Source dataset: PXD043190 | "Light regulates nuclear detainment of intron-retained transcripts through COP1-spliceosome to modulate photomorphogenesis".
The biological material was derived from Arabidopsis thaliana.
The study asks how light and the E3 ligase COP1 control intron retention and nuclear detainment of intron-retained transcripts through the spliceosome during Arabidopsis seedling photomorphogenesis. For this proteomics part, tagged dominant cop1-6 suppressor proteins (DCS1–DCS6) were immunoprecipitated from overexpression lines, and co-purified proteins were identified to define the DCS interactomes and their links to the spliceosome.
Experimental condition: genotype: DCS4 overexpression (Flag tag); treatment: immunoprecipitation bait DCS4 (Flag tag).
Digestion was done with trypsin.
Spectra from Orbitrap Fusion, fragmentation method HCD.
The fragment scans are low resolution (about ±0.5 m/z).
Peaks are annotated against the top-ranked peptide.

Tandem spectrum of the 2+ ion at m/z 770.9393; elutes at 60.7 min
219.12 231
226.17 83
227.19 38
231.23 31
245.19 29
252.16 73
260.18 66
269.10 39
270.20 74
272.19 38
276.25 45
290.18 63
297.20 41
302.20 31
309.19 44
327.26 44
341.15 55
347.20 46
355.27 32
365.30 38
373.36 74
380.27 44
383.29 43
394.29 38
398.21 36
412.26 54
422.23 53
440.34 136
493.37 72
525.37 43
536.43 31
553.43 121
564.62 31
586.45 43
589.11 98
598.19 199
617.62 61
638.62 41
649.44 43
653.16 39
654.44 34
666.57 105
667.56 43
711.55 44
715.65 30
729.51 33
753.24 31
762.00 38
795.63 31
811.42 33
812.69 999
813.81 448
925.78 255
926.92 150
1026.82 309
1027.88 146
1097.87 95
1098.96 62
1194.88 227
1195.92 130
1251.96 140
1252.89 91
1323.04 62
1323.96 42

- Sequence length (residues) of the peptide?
  15 residues.

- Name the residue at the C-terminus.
  The residue is lysine (K).

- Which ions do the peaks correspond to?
  y2 260.18
y3 373.36
y5 586.45
y6 715.65
y7 812.69
y8 925.78
y9 1026.82
y10 1097.87
y11 1194.88
y11^2 598.19
y12 1251.96
y13 1323.04
b2 219.12
b3 290.18
b4 347.20
b8 729.51
y7-17 795.63
y11-18^2 589.11
b3-18 272.19
b8-18 711.55
y7+i 813.81
y8+i 926.92
y9+i 1027.88
y10+i 1098.96
y11+i 1195.92
y12+i 1252.89
y13+i 1323.96

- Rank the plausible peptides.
  FAAGPATLPENVLLK
Confidence in the match: firm
Other possibilities: none

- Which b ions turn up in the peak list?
  b2, b3, b4 and b8.

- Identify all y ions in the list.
  y2, y3, y5, y6, y7, y8, y9, y10, y11, y12 and y13.

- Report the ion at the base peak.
  That peak, m/z 812.69, is y7: the last 7 residues (PENVLLK), charge 1+.

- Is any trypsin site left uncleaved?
  Count: 0.